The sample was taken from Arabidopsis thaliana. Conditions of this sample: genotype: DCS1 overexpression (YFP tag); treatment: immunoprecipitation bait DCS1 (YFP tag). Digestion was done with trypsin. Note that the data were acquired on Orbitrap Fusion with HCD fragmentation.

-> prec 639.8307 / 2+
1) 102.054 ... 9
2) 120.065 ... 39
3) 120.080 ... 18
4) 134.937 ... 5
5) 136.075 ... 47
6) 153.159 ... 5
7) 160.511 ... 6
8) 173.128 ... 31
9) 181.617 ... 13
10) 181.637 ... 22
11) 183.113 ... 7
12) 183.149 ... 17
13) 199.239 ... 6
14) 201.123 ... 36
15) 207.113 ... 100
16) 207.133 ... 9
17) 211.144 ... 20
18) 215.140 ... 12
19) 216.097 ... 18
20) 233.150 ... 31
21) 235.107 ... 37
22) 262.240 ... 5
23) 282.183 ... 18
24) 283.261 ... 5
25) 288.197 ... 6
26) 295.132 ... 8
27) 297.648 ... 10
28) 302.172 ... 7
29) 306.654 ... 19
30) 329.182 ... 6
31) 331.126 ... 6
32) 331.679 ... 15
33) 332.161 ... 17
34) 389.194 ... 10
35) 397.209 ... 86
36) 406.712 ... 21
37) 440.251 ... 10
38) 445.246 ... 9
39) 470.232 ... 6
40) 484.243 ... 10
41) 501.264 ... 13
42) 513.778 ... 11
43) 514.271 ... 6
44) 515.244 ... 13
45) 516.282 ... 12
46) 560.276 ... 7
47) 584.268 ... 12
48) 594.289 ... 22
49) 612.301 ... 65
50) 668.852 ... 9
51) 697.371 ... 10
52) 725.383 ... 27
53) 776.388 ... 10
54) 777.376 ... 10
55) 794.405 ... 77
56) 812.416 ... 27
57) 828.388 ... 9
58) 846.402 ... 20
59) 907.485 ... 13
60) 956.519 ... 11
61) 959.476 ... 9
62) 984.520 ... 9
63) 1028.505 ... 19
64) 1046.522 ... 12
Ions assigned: y1 +T at 120.065 | y2 +I at 233.150 | b2 +AY at 235.107 | b3 +P at 332.161 | b4 +L at 445.246 | b5 +A at 516.282 | b8 +DSQ at 846.402 | b9 +L at 959.476 | b10 +S at 1046.522 | y1-H2O at 102.054 | y2-H2O at 215.140 | y3-H2O at 302.172 | b8-H2O at 828.388 | b10-H2O at 1028.505 | a2 at 207.113 | int PLA at 282.183 | int SQL at 329.182 | int DSQ at 331.126 | int PLAD at 397.209 | int PLADS at 484.243 | int PLADSQ at 612.301 | immonium Y at 136.075
Proposed sequence: AYPLADSQLSIT
Confidence: very strong
Modifications: none; Molecular formula: C57H91N13O20; Monoisotopic mass: 1277.6503 Da; Cleavages seen: 8 of 11; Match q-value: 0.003; Precursor neutral mass: 1277.647 Da; Specificity: one end was not made by the enzyme; Residues whose order the peaks leave open: A1-Y2, D6-Q8